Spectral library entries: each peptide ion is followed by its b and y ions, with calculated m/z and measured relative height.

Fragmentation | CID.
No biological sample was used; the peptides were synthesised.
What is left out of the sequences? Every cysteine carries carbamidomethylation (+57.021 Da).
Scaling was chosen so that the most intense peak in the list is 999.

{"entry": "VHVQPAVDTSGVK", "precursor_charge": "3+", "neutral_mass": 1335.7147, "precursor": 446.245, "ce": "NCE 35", "msms": [[1091.548, 1, "b11"], [873.468, 2, "y9"], [846.447, 2, "b8"], [776.415, 10, "y8"], [731.420, 21, "b7"], [705.378, 719, "y7"], [632.352, 224, "b6"], [619.330, 7, "y12(2+)"], [606.309, 523, "y6"], [595.812, 60, "b12(2+)"], [550.801, 1, "y11(2+)"], [517.767, 13, "b10(2+)"], [501.267, 2, "y10(2+)"], [491.282, 79, "y5"], [474.251, 50, "b9(2+)"], [464.262, 230, "b4"], [437.237, 111, "y9(2+)"], [423.727, 55, "b8(2+)"], [390.235, 35, "y4"], [388.711, 12, "y8(2+)"], [366.214, 772, "b7(2+)"], [353.193, 190, "y7(2+)"], [336.203, 9, "b3"], [316.679, 999, "b6(2+)"], [303.658, 26, "y6(2+)"], [281.161, 412, "b5(2+)"], [246.181, 5, "y2"], [246.145, 5, "y5(2+)"], [237.135, 4, "b2"], [152.105, 1, "y3(2+)"], [147.113, 15, "y1"]]}

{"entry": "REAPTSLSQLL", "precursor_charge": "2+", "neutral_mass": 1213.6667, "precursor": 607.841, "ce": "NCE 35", "msms": [[1083.579, 16, "b10"], [970.495, 176, "b9"], [929.530, 7, "y9"], [858.493, 40, "y8"], [842.437, 40, "b8"], [761.440, 3, "y7"], [755.405, 169, "b7"], [660.393, 17, "y6"], [642.321, 26, "b6"], [573.361, 16, "y5"], [555.289, 39, "b5"], [542.293, 999, "b10(2+)"], [485.751, 161, "b9(2+)"], [460.277, 76, "y4"], [454.241, 8, "b4"], [421.722, 21, "b8(2+)"], [378.206, 21, "b7(2+)"], [373.245, 17, "y3"], [357.188, 47, "b3"], [321.664, 1, "b6(2+)"], [286.151, 10, "b2"], [278.148, 1, "b5(2+)"], [245.186, 48, "y2"]]}

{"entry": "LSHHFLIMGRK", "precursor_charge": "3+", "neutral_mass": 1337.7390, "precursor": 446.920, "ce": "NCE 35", "msms": [[1001.571, 15, "y8"], [979.518, 2, "b8"], [864.512, 51, "y7"], [848.478, 74, "b7"], [735.394, 312, "b6"], [717.444, 130, "y6"], [622.310, 185, "b5"], [613.335, 363, "y10(2+)"], [604.360, 703, "y5"], [569.819, 928, "y9(2+)"], [518.773, 90, "b9(2+)"], [501.289, 588, "y8(2+)"], [491.276, 999, "y4"], [490.263, 183, "b8(2+)"], [475.241, 76, "b4"], [432.760, 331, "y7(2+)"], [424.742, 474, "b7(2+)"], [368.200, 741, "b6(2+)"], [360.235, 389, "y3"], [359.226, 160, "y6(2+)"], [338.182, 65, "b3"], [311.658, 131, "b5(2+)"], [303.214, 67, "y2"], [302.684, 233, "y5(2+)"], [246.142, 138, "y4(2+)"], [201.123, 118, "b2"], [152.111, 2, "y2(2+)"], [147.113, 124, "y1"]]}

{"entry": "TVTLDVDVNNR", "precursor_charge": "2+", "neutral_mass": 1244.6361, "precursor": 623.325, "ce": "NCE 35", "msms": [[1071.532, 24, "b10"], [1045.527, 749, "y9"], [957.489, 109, "b9"], [944.480, 297, "y8"], [843.446, 195, "b8"], [831.396, 742, "y7"], [744.377, 109, "b7"], [716.369, 368, "y6"], [629.350, 28, "b6"], [617.300, 440, "y5"], [530.282, 279, "b5"], [523.267, 999, "y9(2+)"], [502.273, 153, "y4"], [472.743, 21, "y8(2+)"], [416.201, 20, "y7(2+)"], [415.255, 83, "b4"], [403.205, 296, "y3"], [302.171, 105, "b3"], [289.162, 50, "y2"], [201.123, 121, "b2"], [175.119, 3, "y1"]]}

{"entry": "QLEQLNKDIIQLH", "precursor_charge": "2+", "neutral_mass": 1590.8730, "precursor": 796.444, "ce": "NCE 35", "msms": [[1436.811, 999, "b12"], [1350.738, 112, "y11"], [1323.727, 486, "b11"], [1221.695, 206, "y10"], [1195.668, 603, "b10"], [1093.636, 288, "y9"], [1082.584, 382, "b9"], [980.552, 469, "y8"], [969.500, 392, "b8"], [866.509, 253, "y7"], [854.473, 78, "b7"], [738.414, 382, "y6"], [732.414, 219, "y12(2+)"], [726.378, 211, "b6"], [718.909, 524, "b12(2+)"], [675.872, 626, "y11(2+)"], [662.367, 509, "b11(2+)"], [623.388, 774, "y5"], [612.335, 191, "b5"], [611.351, 364, "y10(2+)"], [598.338, 163, "b10(2+)"], [547.322, 44, "y9(2+)"], [541.796, 87, "b9(2+)"], [510.303, 438, "y4"], [499.251, 64, "b4"], [485.254, 36, "b8(2+)"], [427.740, 20, "b7(2+)"], [397.219, 340, "y3"], [371.193, 142, "b3"], [269.161, 365, "y2"], [242.150, 117, "b2"]]}

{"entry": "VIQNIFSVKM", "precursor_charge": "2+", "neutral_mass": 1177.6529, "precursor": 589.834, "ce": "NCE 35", "msms": [[1079.592, 20, "y9"], [1029.609, 153, "b9"], [966.508, 999, "y8"], [901.514, 729, "b8"], [838.449, 470, "y7"], [802.446, 83, "b7"], [724.406, 99, "y6"], [715.414, 544, "b6"], [611.322, 561, "y5"], [568.345, 595, "b5"], [540.299, 209, "y9(2+)"], [515.308, 273, "b9(2+)"], [483.758, 699, "y8(2+)"], [464.254, 504, "y4"], [455.261, 76, "b4"], [377.222, 98, "y3"], [362.707, 8, "y6(2+)"], [341.218, 123, "b3"], [306.165, 3, "y5(2+)"], [278.153, 652, "y2"], [213.160, 172, "b2"]]}

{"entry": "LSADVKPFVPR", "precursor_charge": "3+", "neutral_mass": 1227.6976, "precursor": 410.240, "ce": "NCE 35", "msms": [[858.472, 1, "b8"], [842.525, 1, "y7"], [743.456, 1, "y6"], [615.361, 49, "y5"], [614.351, 3, "b6"], [558.314, 471, "y10(2+)"], [518.309, 17, "y4"], [514.798, 999, "y9(2+)"], [486.256, 21, "b5"], [479.279, 102, "y8(2+)"], [479.274, 102, "b9(2+)"], [429.740, 3, "b8(2+)"], [421.766, 73, "y7(2+)"], [387.187, 63, "b4"], [372.232, 56, "y6(2+)"], [371.240, 11, "y3"], [356.205, 4, "b7(2+)"], [308.184, 43, "y5(2+)"], [272.172, 11, "y2"], [272.160, 11, "b3"], [201.123, 109, "b2"], [186.124, 2, "y3(2+)"], [175.119, 15, "y1"]]}

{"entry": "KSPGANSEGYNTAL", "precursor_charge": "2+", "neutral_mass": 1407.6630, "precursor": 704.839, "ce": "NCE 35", "msms": [[1280.575, 2, "y13"], [1277.576, 7, "b13"], [1206.539, 70, "b12"], [1193.543, 268, "y12"], [1105.491, 118, "b11"], [1096.491, 11, "y11"], [1039.469, 8, "y10"], [991.448, 180, "b10"], [968.432, 47, "y9"], [854.389, 43, "y8"], [828.385, 32, "b9"], [771.363, 136, "b8"], [767.357, 29, "y7"], [642.321, 36, "b7"], [639.291, 999, "b13(2+)"], [638.314, 43, "y6"], [603.773, 390, "b12(2+)"], [581.293, 42, "y5"], [555.289, 50, "b6"], [553.249, 26, "b11(2+)"], [496.228, 3, "b10(2+)"], [441.246, 37, "b5"], [418.230, 35, "y4"], [370.208, 7, "b4"], [321.664, 2, "b7(2+)"], [313.187, 6, "b3"], [304.187, 25, "y3"], [216.134, 45, "b2"], [203.139, 8, "y2"]]}

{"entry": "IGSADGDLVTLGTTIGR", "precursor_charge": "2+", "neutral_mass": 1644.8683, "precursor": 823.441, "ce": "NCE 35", "msms": [[1532.792, 3, "y16"], [1475.770, 3, "y15"], [1471.764, 20, "b16"], [1414.742, 43, "b15"], [1388.738, 13, "y14"], [1317.701, 145, "y13"], [1301.658, 24, "b14"], [1202.674, 351, "y12"], [1200.611, 52, "b13"], [1145.652, 81, "y11"], [1099.563, 57, "b12"], [1042.542, 199, "b11"], [1030.625, 310, "y10"], [929.457, 144, "b10"], [917.541, 652, "y9"], [828.410, 14, "b9"], [818.473, 482, "y8"], [766.899, 38, "y16(2+)"], [738.389, 41, "y15(2+)"], [729.341, 158, "b8"], [717.425, 407, "y7"], [694.873, 30, "y14(2+)"], [659.354, 12, "y13(2+)"], [616.257, 143, "b7"], [604.341, 999, "y6"], [601.841, 9, "y12(2+)"], [573.330, 11, "y11(2+)"], [547.320, 176, "y5"], [501.230, 24, "b6"], [459.274, 5, "y9(2+)"], [446.272, 130, "y4"], [444.209, 125, "b5"], [345.224, 45, "y3"], [329.182, 12, "b4"], [258.145, 7, "b3"], [232.140, 18, "y2"]]}